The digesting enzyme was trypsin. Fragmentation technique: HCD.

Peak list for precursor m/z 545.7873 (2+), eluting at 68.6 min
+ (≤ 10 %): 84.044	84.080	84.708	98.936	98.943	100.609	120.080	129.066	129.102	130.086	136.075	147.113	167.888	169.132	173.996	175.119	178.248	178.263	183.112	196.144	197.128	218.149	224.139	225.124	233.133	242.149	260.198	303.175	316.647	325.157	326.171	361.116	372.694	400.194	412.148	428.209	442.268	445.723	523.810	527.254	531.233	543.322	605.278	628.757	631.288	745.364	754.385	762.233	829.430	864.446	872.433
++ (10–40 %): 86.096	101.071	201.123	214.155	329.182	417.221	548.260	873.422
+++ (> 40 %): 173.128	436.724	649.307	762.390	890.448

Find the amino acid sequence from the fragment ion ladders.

Precursor (2+) at m/z 545.7873: neutral mass 1089.560 Da.

y ions, from the C-terminus, starting at water plus a proton (19.018):
y1 175.119: +156.101 = R
y2 303.175: +128.056 = Q
y3 417.221: +114.046 = N
y4 548.260: +131.039 = M
y5 649.307: +101.047 = T
y6 762.390: +113.083 = L/I
y7 890.448: +128.058 = Q
Interval from the last y ion to the full peptide (MH+): 200.12 = a gap, perhaps L/I + S, or T + V

From the N-terminus, the b series, with one proton (1.007) as its origin:
b2 201.123: +200.116 = a gap, perhaps L/I + S, or T + V
b3 329.182: +128.059 = Q
b4 442.268: +113.086 = L/I

That gives [gap 200.116]QLTMNQR; these steps do not settle the rest. Mass does not tell L from I, so L stands for either.

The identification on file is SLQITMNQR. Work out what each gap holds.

SL accounts for the 200.116 gap (calc. 200.116).
Peptide mass: 1089.560 Da (calculated).

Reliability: very strong
Peak annotations: 175.119 y1+, 303.175 y2+, 417.221 y3+, 548.260 y4+, 649.307 y5+, 325.157 y5++, 762.390 y6+, 890.448 y7+, 201.123 b2+, 329.182 b3+, 442.268 b4+, 400.194 y3-NH3+, 531.233 y4-NH3+, 316.647 y5-NH3++, 745.364 y6-NH3+, 372.694 y6-H2O++, 872.433 y7-H2O+, 873.422 y7-NH3+, 436.724 y7-H2O++, 183.112 b2-H2O+, 173.128 a2+, 214.155 internal-LQ-CO, 242.149 internal-LQ, 84.044 imm. Q-NH3, 86.096 imm. L/I, 101.071 imm. Q